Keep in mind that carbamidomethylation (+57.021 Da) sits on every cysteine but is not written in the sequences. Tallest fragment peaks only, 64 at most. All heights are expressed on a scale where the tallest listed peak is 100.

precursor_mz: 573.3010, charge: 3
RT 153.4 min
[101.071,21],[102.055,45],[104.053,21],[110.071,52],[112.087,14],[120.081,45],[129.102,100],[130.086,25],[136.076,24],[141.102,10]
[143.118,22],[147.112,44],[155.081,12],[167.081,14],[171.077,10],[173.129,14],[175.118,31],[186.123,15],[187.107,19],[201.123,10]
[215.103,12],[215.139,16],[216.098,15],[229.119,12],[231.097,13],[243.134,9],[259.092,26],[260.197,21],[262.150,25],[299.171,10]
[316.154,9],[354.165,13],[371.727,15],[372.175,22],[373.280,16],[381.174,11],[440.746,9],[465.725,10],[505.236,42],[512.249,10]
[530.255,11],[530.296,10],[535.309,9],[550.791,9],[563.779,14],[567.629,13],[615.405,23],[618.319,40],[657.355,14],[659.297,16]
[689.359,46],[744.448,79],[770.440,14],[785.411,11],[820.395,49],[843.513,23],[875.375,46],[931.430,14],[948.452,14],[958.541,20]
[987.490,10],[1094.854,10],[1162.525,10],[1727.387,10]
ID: KKDDIGLQMALNESR
Chance of being right: 99%
Elemental formula: C71H124N22O25S
Explained intensity: 39%
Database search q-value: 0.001
Protein: BMA-EPN-1 (Bma-epn-1, A0A0K0JJB7)
Position in protein: 256-270
Taxon: Brugia malayi
Neutral mass: 1716.881 Da
Fragment matches: 175.118 [y1], 262.150 [y2], 505.236 [y4], 618.319 [y5], 689.359 [y6], 820.395 [y7], 948.452 [y8], 129.102 [b2++], 657.355 [b6], 770.440 [b7], 550.791 [b10++], 931.430 [y8-NH3], 465.725 [y8-H2O++], 440.746 [b8-H2O++], 567.629 [p-NH3+++], 299.171 [internal-GLQ], 101.071 [imm Q], 102.055 [imm E], 104.053 [imm M], 112.087 [imm R-NH3]
Likely co-fragmented peptide: GKENTETDVEELLLK [z=3] - 147.112 [y1], 186.123 [b2], 260.197 [y2], 373.280 [y3], 530.255 [b5], 615.405 [y5], 659.297 [b6], 744.448 [y6], 843.513 [y7], 875.375 [b8], 958.541 [y8]

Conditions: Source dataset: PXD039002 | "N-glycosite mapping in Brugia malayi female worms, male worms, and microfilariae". Species sampled: Brugia malayi. Enzyme used for proteolysis: trypsin. The instrument was Q Exactive.